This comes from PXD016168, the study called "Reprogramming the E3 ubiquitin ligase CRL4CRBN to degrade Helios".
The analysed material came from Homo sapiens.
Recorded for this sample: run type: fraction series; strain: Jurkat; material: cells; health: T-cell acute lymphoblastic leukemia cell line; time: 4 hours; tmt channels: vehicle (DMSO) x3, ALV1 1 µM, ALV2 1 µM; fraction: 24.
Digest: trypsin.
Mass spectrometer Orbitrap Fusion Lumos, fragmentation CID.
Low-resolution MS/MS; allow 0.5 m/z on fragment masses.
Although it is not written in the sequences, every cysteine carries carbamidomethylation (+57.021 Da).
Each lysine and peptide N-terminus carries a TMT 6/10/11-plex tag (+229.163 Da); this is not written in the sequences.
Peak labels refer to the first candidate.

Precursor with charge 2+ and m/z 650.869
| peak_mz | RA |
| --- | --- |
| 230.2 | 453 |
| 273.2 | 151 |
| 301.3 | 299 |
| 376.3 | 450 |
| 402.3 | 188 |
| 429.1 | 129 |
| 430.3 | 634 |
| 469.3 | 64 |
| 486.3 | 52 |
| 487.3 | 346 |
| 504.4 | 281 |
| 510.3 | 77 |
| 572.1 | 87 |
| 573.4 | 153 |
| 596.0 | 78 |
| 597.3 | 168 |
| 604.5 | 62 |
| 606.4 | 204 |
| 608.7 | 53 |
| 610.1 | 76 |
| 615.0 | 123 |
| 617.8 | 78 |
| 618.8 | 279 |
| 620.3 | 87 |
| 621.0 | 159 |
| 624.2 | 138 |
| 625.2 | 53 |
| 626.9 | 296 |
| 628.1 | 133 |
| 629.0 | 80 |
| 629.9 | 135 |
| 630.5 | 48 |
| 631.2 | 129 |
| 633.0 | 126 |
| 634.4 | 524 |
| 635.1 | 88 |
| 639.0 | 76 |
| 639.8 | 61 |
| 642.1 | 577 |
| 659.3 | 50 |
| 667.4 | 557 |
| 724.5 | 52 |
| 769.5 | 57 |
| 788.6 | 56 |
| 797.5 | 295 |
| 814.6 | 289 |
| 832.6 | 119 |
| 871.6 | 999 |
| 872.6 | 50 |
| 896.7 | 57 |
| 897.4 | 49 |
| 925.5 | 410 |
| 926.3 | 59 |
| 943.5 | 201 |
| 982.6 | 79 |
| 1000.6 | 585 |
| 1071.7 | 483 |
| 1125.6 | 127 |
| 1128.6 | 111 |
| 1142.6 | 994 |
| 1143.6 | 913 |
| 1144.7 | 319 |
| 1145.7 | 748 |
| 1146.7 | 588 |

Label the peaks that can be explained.
376.3 y(1) +K; 504.4 y(2) +Q; 667.4 y(3) +Y; 814.6 y(4) +F; 871.6 y(5) +G; 1000.6 y(6) +E; 301.3 b(1) +A; 430.3 b(2) +E; 487.3 b(3) +G; 634.4 b(4) +F; 797.5 b(5) +Y; 925.5 b(6) +Q; 486.3 y(2)-H2O; 982.6 y(6)-H2O; 469.3 b(3)-H2O; 273.2 a(1); 402.3 a(2); 606.4 a(4); 769.5 a(5); 897.4 a(6); 642.1 precursor-H2O 2+; 872.6 y(5) iso1; 926.3 b(6) iso1

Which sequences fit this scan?
AEGFYQK (almost certain, 99%)

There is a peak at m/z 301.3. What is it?
That's b(1) at m/z 301.3, in other words the first residue (A), charge 1+.

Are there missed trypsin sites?
No site was missed.

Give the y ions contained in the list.
y1, y2, y3, y4, y5 and y6.